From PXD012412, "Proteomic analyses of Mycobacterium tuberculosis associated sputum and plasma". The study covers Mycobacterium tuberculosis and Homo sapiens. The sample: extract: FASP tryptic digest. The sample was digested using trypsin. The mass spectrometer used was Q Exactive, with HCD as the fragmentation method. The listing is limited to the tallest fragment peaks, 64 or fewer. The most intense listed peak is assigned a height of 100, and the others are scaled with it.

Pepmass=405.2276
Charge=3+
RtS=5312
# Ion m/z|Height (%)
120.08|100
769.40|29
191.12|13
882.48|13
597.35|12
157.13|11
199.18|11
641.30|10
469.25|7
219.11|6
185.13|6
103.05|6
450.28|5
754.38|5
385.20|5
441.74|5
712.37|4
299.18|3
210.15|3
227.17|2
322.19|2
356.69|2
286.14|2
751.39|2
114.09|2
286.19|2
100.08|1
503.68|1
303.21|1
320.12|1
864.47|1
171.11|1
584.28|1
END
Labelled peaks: 303.21: y2 +RK, 450.28: y3 +F, 597.35: y4 +F, 299.18: y4++, 712.37: y5 +D, 356.69: y5++, 769.40: y6 +G, 385.20: y6++, 882.48: y7 +L, 441.74: y7++, 219.11: b2 +FA, 286.19: y2-NH3, 751.39: y6-H2O, 864.47: y7-H2O, 191.12: a2, 157.13: AL-CO internal, 171.11: LG internal, 185.13: AL internal, 199.18: LL-CO internal, 227.17: LL internal, 286.14: LGD internal, 320.12: GDF internal, 120.08: immonium F
Peptide call: FALLGDFFRK
Probability: 99%
Also possible: none in contention
Calculated monoisotopic mass: 1212.6655 Da
Precursor error: -3.7 ppm
Share of listed intensity explained: 86%
Backbone bonds with an ion: 7 of 9
Source protein: Cathelicidin antimicrobial peptide (CAMP, P49913)
Protein positions: 132-141
Taxon: Homo sapiens